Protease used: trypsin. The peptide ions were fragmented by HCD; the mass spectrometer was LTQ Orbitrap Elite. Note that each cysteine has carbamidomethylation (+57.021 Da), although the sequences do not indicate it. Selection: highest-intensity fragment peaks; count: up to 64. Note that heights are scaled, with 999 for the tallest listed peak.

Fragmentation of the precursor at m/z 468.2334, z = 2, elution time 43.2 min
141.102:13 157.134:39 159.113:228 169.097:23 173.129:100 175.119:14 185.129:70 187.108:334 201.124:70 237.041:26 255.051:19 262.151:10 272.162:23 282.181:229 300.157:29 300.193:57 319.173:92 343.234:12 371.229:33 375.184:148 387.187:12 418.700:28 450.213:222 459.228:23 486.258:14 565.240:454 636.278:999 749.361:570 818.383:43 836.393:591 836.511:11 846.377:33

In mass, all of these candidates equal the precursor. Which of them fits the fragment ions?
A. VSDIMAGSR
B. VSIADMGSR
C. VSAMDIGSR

The answer is B. Matched b and y ions by option: 8 for A, 14 for B and 8 for C.

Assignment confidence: very high
Assigned peaks:
157.134: internal-IA-CO
159.113: a2
169.097: b2-H2O
173.129: internal-SI-CO
175.119: y1
185.129: internal-IA
187.108: b2
201.124: internal-SI
262.151: y2
272.162: internal-SIA
282.181: b3-H2O
300.157: internal-IAD
300.193: b3
319.173: y3
343.234: a4
371.229: b4
375.184: y7++
387.187: internal-SIAD
418.700: y8++
450.213: y4
459.228: p-H2O++
486.258: b5
565.240: y5
636.278: y6
749.361: y7
818.383: y8-H2O
836.393: y8